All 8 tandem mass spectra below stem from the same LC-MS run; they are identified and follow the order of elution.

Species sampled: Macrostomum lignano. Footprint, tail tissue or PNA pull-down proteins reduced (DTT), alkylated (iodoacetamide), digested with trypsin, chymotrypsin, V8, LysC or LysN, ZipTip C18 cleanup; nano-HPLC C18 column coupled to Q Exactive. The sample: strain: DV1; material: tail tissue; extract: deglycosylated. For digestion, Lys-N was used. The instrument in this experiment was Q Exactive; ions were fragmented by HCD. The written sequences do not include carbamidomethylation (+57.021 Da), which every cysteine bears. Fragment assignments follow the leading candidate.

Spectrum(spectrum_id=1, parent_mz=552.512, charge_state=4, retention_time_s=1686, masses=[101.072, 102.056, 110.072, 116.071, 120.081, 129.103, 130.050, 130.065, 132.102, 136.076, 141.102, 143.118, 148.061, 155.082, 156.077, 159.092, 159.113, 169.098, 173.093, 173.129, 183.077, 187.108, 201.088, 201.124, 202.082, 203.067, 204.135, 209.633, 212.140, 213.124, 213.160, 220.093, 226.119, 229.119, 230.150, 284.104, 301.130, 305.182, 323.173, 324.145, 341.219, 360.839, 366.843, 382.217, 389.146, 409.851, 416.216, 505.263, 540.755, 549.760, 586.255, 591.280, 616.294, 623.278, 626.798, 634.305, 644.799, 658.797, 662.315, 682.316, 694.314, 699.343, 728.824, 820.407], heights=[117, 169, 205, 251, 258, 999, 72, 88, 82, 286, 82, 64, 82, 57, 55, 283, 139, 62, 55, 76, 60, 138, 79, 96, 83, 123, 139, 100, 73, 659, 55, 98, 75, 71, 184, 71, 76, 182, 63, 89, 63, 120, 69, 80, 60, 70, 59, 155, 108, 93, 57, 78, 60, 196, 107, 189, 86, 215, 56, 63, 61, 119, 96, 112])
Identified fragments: 101.072 imm(Q) | 102.056 imm(E) | 110.072 imm(H) | 187.108 y2-NH3 | 204.135 y2 | 226.119 b2-NH3 | 305.182 y3 | 366.843 b9+++ | 416.216 y4-H2O | 505.263 y5 | 540.755 b9-H2O++ | 549.760 b9++ | 616.294 y6-H2O | 623.278 b10++ | 634.305 y6 | 658.797 b11++ | 694.314 b12++ | 728.824 b13-H2O++ | 820.407 y8
Proposed peptide: KNHQRAM(+15.99)ESM(+15.99)AASVEAETKG - 0.90

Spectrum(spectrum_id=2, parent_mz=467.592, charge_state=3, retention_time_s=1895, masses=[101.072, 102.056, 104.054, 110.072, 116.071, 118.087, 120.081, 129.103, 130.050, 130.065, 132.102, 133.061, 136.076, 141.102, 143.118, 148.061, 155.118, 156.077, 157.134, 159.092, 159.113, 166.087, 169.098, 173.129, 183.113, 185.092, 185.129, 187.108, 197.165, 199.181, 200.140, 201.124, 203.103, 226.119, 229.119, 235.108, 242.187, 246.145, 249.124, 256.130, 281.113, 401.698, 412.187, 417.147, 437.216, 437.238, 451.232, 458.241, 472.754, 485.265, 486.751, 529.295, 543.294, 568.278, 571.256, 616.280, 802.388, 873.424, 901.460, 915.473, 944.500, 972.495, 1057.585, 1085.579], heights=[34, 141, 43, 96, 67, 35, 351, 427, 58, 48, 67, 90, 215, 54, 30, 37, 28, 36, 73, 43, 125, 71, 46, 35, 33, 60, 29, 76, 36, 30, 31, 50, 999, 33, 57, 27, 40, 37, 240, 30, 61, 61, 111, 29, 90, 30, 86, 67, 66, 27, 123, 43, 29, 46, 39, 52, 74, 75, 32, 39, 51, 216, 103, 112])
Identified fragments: 102.056 imm(E) | 185.092 y2-H2O | 203.103 y2 | 401.698 b6++ | 451.232 b7++ | 486.751 b8++ | 543.294 b9++ | 802.388 b6 | 901.460 b7 | 944.500 a8 | 972.495 b8 | 1057.585 a9 | 1085.579 b9
Proposed peptide: KRVCEEVAIIPS - 0.90

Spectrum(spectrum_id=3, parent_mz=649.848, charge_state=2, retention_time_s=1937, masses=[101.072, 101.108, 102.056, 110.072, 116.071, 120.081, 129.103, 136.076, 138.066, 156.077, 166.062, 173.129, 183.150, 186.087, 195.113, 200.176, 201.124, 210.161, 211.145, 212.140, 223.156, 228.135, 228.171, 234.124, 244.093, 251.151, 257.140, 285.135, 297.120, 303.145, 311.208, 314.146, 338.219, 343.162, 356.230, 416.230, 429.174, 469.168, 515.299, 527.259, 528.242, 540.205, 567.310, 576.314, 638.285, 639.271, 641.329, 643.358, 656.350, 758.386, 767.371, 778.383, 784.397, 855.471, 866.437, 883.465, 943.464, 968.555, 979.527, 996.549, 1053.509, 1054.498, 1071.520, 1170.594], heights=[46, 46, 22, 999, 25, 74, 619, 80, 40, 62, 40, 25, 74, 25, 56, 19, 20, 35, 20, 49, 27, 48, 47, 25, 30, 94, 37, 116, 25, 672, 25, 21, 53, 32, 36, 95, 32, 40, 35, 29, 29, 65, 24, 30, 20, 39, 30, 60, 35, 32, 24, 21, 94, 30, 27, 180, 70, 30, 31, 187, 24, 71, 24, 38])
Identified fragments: 101.072 imm(Q) | 101.108 a1 | 110.072 imm(H) | 120.081 imm(F) | 186.087 internal-QG | 200.176 a2 | 210.161 b2-H2O | 211.145 b2-NH3 | 223.156 internal-IH-CO | 228.135 internal-VQ | 228.171 b2 | 244.093 internal-QD | 251.151 internal-IH | 285.135 y2-H2O | 303.145 y2 | 314.146 internal-QGQ | 338.219 b3-H2O | 343.162 internal-DGAV | 356.230 b3 | 416.230 y3 | 429.174 internal-QGQD | 515.299 y4 | 527.259 y10-H2O++ | 567.310 b11++ | 641.329 precursor-NH3++ | 643.358 y6 | 758.386 y7 | 767.371 b8-NH3 | 784.397 b8 | 855.471 a9 | 866.437 b9-NH3 | 883.465 b9 | 943.464 y9 | 968.555 a10 | 979.527 b10-NH3 | 996.549 b10 | 1053.509 y10-H2O | 1054.498 y10-NH3 | 1071.520 y10 | 1170.594 y11
Proposed peptide: KVQGQDGAVIHF - 0.99

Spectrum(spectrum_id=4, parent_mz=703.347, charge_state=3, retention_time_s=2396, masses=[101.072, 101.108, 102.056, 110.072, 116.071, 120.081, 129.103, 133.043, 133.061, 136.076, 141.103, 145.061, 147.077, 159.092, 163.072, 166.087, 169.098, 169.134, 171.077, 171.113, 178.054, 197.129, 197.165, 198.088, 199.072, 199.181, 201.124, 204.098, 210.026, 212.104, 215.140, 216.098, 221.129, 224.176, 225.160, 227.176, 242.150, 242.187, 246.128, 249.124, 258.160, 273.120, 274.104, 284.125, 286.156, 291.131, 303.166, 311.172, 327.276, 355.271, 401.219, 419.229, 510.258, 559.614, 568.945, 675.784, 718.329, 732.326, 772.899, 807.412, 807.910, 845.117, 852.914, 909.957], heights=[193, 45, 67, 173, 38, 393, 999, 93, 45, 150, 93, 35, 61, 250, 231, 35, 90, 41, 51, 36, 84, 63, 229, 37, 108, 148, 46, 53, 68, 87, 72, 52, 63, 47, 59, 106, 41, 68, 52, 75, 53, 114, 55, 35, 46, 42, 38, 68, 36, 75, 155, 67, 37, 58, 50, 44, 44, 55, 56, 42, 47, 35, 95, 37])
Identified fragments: 101.072 imm(Q) | 101.108 a1 | 102.056 imm(E) | 110.072 imm(H) | 133.043 imm(C(cam)) | 145.061 y2-H2O | 163.072 y2 | 169.134 b3-H2O++ | 224.176 b2-H2O | 225.160 b2-NH3 | 242.187 b2 | 273.120 y3-H2O | 274.104 y3-NH3 | 291.131 y3 | 327.276 a3 | 355.271 b3 | 772.899 b13++ | 852.914 b14++
Proposed peptide: KIIIGDCLDHLHECIQSG - 0.90

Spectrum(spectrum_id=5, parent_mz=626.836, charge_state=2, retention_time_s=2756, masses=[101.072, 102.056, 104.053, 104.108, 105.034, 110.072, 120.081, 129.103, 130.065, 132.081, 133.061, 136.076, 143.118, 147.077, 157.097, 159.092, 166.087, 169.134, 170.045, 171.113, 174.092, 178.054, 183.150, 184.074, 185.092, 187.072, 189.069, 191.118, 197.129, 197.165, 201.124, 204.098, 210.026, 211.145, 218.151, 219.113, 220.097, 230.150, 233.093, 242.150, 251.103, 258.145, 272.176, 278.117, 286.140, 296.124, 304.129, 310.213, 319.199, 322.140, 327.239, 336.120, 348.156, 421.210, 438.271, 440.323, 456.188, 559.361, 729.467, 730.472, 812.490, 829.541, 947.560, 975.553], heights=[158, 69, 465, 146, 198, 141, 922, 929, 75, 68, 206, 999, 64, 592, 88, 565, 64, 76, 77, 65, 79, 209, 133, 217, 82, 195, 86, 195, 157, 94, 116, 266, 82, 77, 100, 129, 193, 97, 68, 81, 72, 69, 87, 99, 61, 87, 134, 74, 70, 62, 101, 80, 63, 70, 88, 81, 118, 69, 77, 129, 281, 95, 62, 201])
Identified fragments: 104.053 imm(M) | 136.076 imm(Y) | 147.077 y2 | 211.145 b2-NH3 | 258.145 internal-SLG | 278.117 y3 | 286.140 internal-LGD | 310.213 b3-NH3 | 327.239 b3 | 336.120 internal-GDY | 440.323 b4 | 812.490 b8 | 947.560 a9 | 975.553 b9
Proposed peptide: KVVLSLGDYMGA - 0.90

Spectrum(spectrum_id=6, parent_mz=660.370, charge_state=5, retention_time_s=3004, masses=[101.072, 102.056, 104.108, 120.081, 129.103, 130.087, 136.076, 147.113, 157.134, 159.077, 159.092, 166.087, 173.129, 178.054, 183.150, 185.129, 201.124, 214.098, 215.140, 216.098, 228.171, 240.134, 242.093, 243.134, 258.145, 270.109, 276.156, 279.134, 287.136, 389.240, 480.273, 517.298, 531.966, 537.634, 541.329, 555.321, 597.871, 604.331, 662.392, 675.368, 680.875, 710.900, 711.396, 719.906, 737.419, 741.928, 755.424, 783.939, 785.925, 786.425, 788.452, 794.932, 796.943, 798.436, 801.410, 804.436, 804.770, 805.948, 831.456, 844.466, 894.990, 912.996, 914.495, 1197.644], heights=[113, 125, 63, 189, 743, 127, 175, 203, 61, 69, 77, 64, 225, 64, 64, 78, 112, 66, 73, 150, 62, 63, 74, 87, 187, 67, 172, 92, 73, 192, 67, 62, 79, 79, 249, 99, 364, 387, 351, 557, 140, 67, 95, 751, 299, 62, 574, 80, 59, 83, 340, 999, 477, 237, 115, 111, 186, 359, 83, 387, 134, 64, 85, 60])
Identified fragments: 101.072 imm(Q) | 102.056 imm(E) | 129.103 y1-H2O | 130.087 y1-NH3 | 147.113 y1 | 157.134 internal-LA-CO | 159.077 internal-AS | 173.129 internal-TV-CO | 185.129 internal-LA | 201.124 internal-TV | 215.140 internal-EL-CO | 216.098 internal-SQ | 228.171 b2 | 243.134 internal-EL | 258.145 y2-H2O | 276.156 y2 | 287.136 internal-ASQ | 389.240 y3 | 480.273 b12+++ | 517.298 y4 | 537.634 b14+++ | 541.329 b9++ | 597.871 b10++ | 604.331 y5 | 662.392 b11++ | 675.368 y6 | 680.875 y12++ | 710.900 b12-H2O++ | 711.396 b12-NH3++ | 719.906 b12++ | 737.419 y13++ | 755.424 b13++ | 785.925 y14-H2O++ | 786.425 y14-NH3++ | 788.452 y7 | 794.932 y14++ | 796.943 b14-H2O++ | 804.436 b21+++ | 804.770 b21+++ M+1 | 805.948 b14++ | 844.466 y15++ | 894.990 y16++ | 912.996 b16++ | 1197.644 b21-NH3++
Proposed peptide: KVKQRLQAELEDATVDLERSTVLASQLEK - 0.99

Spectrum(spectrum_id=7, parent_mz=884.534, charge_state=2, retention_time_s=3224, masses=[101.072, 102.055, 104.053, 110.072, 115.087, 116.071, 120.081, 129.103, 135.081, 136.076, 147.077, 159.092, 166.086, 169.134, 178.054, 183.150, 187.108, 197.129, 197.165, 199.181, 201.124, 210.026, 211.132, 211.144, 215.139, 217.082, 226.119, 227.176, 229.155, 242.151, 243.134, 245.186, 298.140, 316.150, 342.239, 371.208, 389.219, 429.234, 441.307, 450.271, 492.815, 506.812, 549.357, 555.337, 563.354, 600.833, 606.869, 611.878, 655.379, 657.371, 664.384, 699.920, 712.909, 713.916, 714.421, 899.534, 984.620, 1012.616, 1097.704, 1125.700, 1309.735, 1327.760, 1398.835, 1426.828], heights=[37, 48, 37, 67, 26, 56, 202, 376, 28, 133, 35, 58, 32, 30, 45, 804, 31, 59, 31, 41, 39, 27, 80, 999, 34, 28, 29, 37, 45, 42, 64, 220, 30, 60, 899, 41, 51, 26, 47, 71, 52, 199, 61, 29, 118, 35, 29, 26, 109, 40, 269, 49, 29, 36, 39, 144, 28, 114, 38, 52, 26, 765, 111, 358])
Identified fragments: 102.055 imm(E) | 169.134 internal-VP-CO | 183.150 internal-PL-CO | 197.129 internal-VP | 201.124 internal-LS | 211.144 internal-PL | 215.139 internal-IT | 227.176 y2-H2O | 243.134 internal-IE | 245.186 y2 | 298.140 internal-LSD-H2O | 316.150 internal-LSD | 342.239 y3 | 429.234 internal-ILSD | 441.307 y4 | 450.271 b8++ | 506.812 b9++ | 563.354 b10++ | 606.869 b11++ | 655.379 b12-H2O++ | 664.384 b12++ | 713.916 b13++ | 714.421 b13++ M+1 | 899.534 b8 | 984.620 a9 | 1012.616 b9 | 1097.704 a10 | 1125.700 b10 | 1327.760 b12 | 1398.835 a13 | 1426.828 b13
Proposed peptide: KITRGTIEILSDVPLI - 0.90

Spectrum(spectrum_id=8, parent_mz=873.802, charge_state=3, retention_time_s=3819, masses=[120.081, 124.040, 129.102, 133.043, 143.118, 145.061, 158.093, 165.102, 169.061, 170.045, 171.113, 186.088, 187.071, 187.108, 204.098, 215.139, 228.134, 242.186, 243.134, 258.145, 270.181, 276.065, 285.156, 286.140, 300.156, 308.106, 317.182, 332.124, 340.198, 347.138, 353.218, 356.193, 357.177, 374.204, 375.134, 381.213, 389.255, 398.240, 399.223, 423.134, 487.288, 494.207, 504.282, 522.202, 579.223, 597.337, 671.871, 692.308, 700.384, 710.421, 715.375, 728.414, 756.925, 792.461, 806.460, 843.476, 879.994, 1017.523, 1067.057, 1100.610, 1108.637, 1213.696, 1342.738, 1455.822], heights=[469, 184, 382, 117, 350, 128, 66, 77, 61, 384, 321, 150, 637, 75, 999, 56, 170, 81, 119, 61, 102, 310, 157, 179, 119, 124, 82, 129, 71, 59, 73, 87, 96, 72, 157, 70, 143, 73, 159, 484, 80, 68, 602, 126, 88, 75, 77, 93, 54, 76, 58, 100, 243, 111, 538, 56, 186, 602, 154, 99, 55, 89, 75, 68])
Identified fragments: 120.081 imm(F) | 133.043 imm(C(cam)) | 143.118 internal-LG-CO | 171.113 internal-LG | 186.088 y2-H2O | 187.071 y2-NH3 | 204.098 y2 | 215.139 internal-IE-CO | 228.134 internal-LN | 242.186 b2 | 243.134 internal-IE | 258.145 internal-TGV | 270.181 internal-GVI | 276.065 internal-CD | 285.156 internal-GLN | 300.156 y3-NH3 | 308.106 internal-FC | 317.182 y3 | 340.198 internal-PNK | 356.193 y4-H2O | 357.177 y4-NH3 | 374.204 y4 | 375.134 internal-CDV | 389.255 b3 | 398.240 internal-LGLN | 399.223 internal-GVIE | 423.134 internal-FCD | 487.288 y5 | 504.282 b4 | 522.202 internal-VFCD | 597.337 internal-PNKTGV | 671.871 b12++ | 715.375 b6 | 728.414 b13++ | 756.925 b14++ | 806.460 b15++ | 843.476 b7 | 879.994 b16++ | 1017.523 b18++ | 1067.057 b19++ | 1100.610 b10 | 1213.696 b11 | 1342.738 b12 | 1455.822 b13
Proposed peptide: KLFDPNKTGVIELGVFCDVLGLNA - 0.99